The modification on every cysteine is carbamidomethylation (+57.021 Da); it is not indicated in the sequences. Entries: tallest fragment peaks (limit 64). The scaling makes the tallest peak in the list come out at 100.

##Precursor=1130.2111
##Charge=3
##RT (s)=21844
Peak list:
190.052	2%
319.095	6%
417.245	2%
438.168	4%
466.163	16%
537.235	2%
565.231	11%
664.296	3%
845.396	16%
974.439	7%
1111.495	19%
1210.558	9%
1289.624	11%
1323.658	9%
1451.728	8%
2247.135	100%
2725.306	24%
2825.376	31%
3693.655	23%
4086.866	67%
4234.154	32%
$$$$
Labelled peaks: 190.052 -> b1, 319.095 -> b2, 417.245 -> y3, 438.168 -> a3, 466.163 -> b3, 537.235 -> a4, 565.231 -> b4, 664.296 -> b5, 845.396 -> y7, 974.439 -> y8, 1111.495 -> y9, 1210.558 -> y10, 1289.624 -> y22 2+, 1323.658 -> y11, 2247.135 -> y19, 2725.306 -> y23
Proposed sequence: [+42.0106]-M[+15.9949]EFVVFDTDPFLTSLHQLVHEPESDLER
Confidence in the match: 99%
Mods: acetylation on the N-terminus and oxidation on M1
Elemental formula: C152H226N36O50S
Matched intensity: 60%
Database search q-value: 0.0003
Protein match: SHSP domain-containing protein (LOC112288210, A9RIP2)
Taxon: Physcomitrium patens
Observed mass: 3387.611 Da
Order not shown by the fragments: D7-D9, P10-Q17, P22-D25, L26-R28

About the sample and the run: Sample: Physcomitrium patens. For digestion, trypsin was used. Instrument = LTQ Orbitrap Velos.